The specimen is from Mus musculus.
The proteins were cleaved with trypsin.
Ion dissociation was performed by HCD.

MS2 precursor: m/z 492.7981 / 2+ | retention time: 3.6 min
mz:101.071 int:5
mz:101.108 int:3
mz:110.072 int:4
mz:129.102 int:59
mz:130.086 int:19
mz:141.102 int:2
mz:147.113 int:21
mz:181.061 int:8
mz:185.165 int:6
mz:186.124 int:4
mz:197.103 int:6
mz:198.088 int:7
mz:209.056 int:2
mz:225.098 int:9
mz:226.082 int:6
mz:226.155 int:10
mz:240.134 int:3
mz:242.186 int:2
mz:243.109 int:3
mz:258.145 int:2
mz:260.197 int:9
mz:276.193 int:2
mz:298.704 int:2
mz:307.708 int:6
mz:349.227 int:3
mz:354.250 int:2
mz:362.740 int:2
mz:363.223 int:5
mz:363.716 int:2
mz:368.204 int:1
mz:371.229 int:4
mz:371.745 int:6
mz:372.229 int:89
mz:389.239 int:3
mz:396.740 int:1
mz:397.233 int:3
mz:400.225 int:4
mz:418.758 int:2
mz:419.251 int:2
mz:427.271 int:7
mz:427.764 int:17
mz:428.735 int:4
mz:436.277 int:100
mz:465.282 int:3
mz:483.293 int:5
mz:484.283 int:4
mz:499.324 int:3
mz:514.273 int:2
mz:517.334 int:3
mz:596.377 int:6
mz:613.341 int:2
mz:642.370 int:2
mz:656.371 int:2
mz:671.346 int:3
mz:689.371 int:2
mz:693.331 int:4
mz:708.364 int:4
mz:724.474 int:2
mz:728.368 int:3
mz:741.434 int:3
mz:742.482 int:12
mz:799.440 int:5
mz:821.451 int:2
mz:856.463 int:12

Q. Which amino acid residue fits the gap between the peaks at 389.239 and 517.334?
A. The spacing comes out at 128.095. That corresponds to lysine (K), residue mass 128.095.

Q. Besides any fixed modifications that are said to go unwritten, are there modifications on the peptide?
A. None.

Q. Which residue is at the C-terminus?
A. Lysine, written K.

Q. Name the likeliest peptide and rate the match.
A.
1. QNPKKEIK, probability 0.99

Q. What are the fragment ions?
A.
mz,ion
129.102,y1-H2O
147.113,y1
130.086,y1-NH3
742.482,y6
225.098,b2-H2O
260.197,y2
226.082,b2-NH3
596.377,int. PKKEI
371.745,y6++
483.293,int. PKKE
101.071,a1
708.364,b6-NH3
484.283,p-NH3++
371.229,y3-H2O
517.334,y4
389.239,y3
243.109,b2
101.108,imm. K
499.324,y4-H2O
242.186,y2-H2O
821.451,b7-NH3
362.740,y6-H2O++
354.250,int. PKK
724.474,y6-H2O

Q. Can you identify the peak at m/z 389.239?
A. Peak m/z 389.239 -> y3: the last 3 residues (EIK), charge 1+.

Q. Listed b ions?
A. b2.

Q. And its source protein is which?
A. Sulfotransferase 1B1 (Sult1b1, Q9QWG7), residues 199 to 206.

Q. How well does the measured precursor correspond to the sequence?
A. Calculated m/z: 492.7955; error: +5.3 ppm.